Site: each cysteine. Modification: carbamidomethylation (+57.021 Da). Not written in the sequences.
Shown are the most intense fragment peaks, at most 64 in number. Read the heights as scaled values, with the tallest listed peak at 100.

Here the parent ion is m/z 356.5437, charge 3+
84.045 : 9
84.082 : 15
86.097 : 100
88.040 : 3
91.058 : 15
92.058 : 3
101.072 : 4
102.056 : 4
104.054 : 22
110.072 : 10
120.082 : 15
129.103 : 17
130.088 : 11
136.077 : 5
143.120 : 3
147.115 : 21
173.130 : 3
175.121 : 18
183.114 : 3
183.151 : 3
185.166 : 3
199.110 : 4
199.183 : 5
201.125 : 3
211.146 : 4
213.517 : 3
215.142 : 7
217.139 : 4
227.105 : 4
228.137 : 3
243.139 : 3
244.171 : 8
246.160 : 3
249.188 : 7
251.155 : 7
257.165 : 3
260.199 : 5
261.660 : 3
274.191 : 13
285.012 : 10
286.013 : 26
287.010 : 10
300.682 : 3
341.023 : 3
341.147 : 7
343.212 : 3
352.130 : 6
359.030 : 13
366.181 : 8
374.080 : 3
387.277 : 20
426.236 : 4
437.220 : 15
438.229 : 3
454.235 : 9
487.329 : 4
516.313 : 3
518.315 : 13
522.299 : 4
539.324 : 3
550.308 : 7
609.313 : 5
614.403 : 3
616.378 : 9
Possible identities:
1. LHDAIMIVR (99%)
Chemical formula: C47H82N14O12S | Theoretical neutral mass: 1066.5957 Da | Intensity explained: 43% | Cleavages seen: 7 of 8 | Organism: Homo sapiens | Precursor neutral mass: 1066.609 Da | Residues whose order the peaks leave open: L1-H2
Explained peaks: imm(L/I) = 86.097; imm(M) = 104.054; y3 = 387.277; y1 = 175.121; b4 = 437.220; y4 = 518.315; y2 = 274.191; imm(H) = 110.072; b3 = 366.181; b5 = 550.308; b2 = 251.155; y2-NH3 = 257.165; y6-NH3++ = 343.212; imm(D) = 88.040

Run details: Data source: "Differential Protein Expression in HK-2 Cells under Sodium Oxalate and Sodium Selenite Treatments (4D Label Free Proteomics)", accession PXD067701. Organism of origin: Homo sapiens. Sample conditions: strain: HK-2; material: cells. Digestion of the proteins employed trypsin. Fragmentation was carried out by HCD, with Q Exactive as the instrument.